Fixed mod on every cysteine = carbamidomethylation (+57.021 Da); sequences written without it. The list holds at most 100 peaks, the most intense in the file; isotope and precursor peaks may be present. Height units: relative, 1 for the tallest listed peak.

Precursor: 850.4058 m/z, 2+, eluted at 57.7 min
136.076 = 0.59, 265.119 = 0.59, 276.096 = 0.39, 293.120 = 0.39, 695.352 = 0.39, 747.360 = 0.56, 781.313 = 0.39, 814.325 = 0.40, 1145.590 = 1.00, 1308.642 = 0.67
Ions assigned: 747.360 y7; 1145.590 y11; 1308.642 y12; 695.352 y13-18^2+; 265.119 a2; 136.076 immonium Y
First choice: YEVYGLDIGSDAIER [tentative]

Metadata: The peptides come from proteins digested with trypsin. Spectrometer: Orbitrap Fusion.